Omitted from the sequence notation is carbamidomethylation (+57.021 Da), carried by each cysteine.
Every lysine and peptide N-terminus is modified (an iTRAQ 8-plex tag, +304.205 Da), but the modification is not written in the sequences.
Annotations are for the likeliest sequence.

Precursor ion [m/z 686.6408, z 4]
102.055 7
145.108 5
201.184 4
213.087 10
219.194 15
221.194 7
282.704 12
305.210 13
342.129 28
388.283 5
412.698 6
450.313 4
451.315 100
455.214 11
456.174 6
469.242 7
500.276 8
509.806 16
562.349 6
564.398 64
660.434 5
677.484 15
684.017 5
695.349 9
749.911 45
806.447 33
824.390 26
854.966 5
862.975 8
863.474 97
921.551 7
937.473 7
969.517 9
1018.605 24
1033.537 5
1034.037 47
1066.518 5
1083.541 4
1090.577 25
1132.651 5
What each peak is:
y1 +K 451.315
y2 +I 564.398
y2(2+) 282.704
y3 +L 677.484
y5 +DE 921.551
y6 +P 1018.605
y6(2+) 509.806
y7 +N 1132.651
b4 695.349
b5 +E 824.390
b6 +L 937.473
b7 +E 1066.518
b8(2+) +K 749.911
b9(2+) +L 806.447
b10(2+) +N 863.474
b12(2+) +PD 969.517
b13(2+) +E 1034.037
b14(2+) +L 1090.577
b10-17(2+) 854.966
internal PD 213.087
internal PDE 342.129
internal PDEL 455.214
internal NPDE 456.174
internal EK 562.349
internal KLN 660.434
imm. E 102.055
whole tag 305.210
Sequence: STSDELEKLNPDELIK (very high)
Calculated monoisotopic mass: 2742.5419 Da | Error: -2.8 ppm | Intensity explained: 88% | Bond coverage: 12 of 15 | Protein match: Uncharacterized protein (PTTT1_LOCUS43902, A0A8J9SF46) | Protein positions: 74-89 | Precursor neutral mass: 2742.534 Da | Order taken from the database: S1-D4

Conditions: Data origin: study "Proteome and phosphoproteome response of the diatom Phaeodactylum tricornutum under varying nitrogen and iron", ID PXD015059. Biological source: Phaeodactylum tricornutum. The sample: material: cells. The digesting enzyme was trypsin. Instrument | LTQ Orbitrap Velos.